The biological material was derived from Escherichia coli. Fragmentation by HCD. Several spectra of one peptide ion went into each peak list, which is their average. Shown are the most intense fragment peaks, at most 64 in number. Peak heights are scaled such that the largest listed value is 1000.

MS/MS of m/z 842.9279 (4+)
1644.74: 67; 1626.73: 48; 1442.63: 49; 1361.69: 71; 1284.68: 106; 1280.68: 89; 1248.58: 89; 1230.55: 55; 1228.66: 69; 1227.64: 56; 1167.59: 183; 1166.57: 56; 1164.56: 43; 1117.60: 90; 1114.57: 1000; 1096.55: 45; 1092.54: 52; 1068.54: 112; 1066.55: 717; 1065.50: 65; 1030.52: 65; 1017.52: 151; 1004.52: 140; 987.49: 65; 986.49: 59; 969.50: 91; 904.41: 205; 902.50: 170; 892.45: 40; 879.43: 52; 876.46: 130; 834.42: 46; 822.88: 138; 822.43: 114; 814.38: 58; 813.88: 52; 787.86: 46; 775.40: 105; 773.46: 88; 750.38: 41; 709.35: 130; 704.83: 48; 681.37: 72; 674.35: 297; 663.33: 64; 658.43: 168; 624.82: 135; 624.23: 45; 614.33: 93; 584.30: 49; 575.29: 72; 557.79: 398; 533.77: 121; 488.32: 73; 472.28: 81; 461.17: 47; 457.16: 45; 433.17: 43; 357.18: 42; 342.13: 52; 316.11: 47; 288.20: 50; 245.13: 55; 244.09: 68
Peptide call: EADYYLNEHLPDIAIVDLGLPDEDGLSLIR, low / EADYYLNEHIPDIAIVDLGLPDEDGLSLIR, low
Peak identities, assuming the first: 244.09 is NE internal | 288.20 is y2 | 316.11 is b3 | 342.13 is PDE internal | 357.18 is LNE internal | 457.16 is PDED internal | 461.17 is b4-H2O | 488.32 is y4 | 557.79 is y10++ | 614.33 is y11++ | 624.23 is b5-H2O | 658.43 is y6 | 773.46 is y7 | 813.88 is b14-H2O++ | 814.38 is b14-NH3++ | 822.88 is b14++ | 879.43 is b15++ | 902.50 is y8 | 986.49 is b17++ | 1017.52 is y9 | 1096.55 is y10-H2O | 1114.57 is y10 | 1117.60 is y21++ | 1167.59 is b21-H2O++ | 1227.64 is y11 | 1228.66 is y11 isotope | 1230.55 is b10-H2O | 1248.58 is b10 | 1284.68 is y12 | 1442.63 is b12-H2O | 1626.73 is b14-H2O | 1644.74 is b14